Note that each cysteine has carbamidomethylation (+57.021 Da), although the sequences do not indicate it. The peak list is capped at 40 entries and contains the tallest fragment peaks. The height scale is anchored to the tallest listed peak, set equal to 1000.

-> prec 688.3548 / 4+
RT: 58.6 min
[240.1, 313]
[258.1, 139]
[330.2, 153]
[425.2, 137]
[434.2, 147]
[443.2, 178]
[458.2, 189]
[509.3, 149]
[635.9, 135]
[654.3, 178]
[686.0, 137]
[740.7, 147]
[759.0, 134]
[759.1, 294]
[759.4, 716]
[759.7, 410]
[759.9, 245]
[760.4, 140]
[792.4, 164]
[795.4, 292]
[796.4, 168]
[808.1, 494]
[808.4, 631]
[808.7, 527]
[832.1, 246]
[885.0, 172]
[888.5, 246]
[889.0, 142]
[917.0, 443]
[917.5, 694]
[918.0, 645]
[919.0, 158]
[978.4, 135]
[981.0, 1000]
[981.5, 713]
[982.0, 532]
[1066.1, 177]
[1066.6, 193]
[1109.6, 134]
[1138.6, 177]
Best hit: GTVAFGSGLQGWAFTLVRFARM[Oxidation]YAK
Conf.: 99%
Elemental formula: C128H192N34O32S
Theoretical neutral mass: 2749.4163 Da
Share of listed intensity explained: 46%
Bond coverage: 11 of 24
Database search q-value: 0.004
Protein: Elongation factor 2 (EF2, Q9M655)
Observed mass: 2749.390 Da
Residues the ladder does not order: G1-V3, G8-L9, F14-T15, L16-K25
Peak assignments: 240.1 [b3-H2O]; 258.1 [b3]; 458.2 [b5-H2O]; 635.9 [y10²⁺]; 759.4 [y20³⁺]; 759.7 [y12²⁺]; 795.4 [y13²⁺]; 808.4 [y21³⁺]; 832.1 [y22³⁺]; 888.5 [y14²⁺]; 917.5 [y15²⁺]; 981.0 [y16²⁺]; 1066.1 [y18²⁺]; 1109.6 [y19²⁺]; 1138.6 [y20²⁺]

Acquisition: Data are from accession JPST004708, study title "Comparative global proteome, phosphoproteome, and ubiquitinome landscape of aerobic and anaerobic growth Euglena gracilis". Sample: Euglena gracilis. Conditions of this sample: strain: NIES-48; material: cells; treatment: anaerobic (sealed, dark, no shaking, 2 days); medium: nitrogen-free modified Cramer-Myers medium pH 3.5; extract: K-epsilon-GG ubiquitin remnant peptide enrichment; method: timsTOF HT, 60 min gradient, DDA. Digestion enzyme: trypsin. MS2 resolution: low (0.5 m/z tolerance).